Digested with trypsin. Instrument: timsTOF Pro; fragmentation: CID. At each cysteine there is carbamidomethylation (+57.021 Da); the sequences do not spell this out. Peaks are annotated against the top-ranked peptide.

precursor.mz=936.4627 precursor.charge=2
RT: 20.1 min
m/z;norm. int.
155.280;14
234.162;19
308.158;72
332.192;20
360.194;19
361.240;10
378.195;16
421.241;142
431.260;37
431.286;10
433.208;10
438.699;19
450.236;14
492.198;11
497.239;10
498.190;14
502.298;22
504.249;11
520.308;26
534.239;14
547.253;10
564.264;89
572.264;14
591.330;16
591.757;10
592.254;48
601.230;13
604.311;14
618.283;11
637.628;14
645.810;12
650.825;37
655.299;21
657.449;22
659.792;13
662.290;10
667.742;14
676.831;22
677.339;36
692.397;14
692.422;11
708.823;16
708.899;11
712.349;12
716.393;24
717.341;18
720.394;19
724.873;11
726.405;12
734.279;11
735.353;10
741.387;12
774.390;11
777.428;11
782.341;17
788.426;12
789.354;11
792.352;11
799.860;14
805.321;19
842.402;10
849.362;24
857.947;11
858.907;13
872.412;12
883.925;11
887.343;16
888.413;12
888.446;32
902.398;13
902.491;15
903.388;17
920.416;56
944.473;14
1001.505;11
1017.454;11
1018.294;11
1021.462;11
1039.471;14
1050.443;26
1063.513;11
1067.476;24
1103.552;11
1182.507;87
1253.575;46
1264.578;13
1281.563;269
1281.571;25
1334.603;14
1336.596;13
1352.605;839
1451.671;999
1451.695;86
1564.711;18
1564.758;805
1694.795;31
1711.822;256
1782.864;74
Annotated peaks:
m/z 308.158: y3
m/z 332.192: internal IFA
m/z 360.194: b3-H2O
m/z 378.195: b3
m/z 421.241: y4
m/z 431.260: internal AVIF
m/z 433.208: internal AFDV
m/z 520.308: y5
m/z 564.264: b5
m/z 849.362: b9
m/z 902.398: b10-H2O
m/z 903.388: b10-NH3
m/z 920.416: b10
m/z 1050.443: b11-NH3
m/z 1067.476: b11
m/z 1182.507: b12
m/z 1253.575: a13
m/z 1281.571: b13
m/z 1334.603: b14-H2O
m/z 1352.605: b14
m/z 1451.671: b15
m/z 1564.758: b16
m/z 1694.795: b17-NH3
m/z 1711.822: b17
m/z 1782.864: b18
Best hit: YTLADGGGNAFDVAVIFAA
Confidence in the match: 99%
Modifications: none; Formula: C86H126N20O27; Theoretical neutral mass: 1870.9101 Da; Precursor mass error: +0.4 ppm; Cleavages seen: 12 of 18; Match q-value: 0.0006; Precursor neutral mass: 1870.911 Da; Order not shown by the fragments: Y1-L3, A4-D5, G6-N9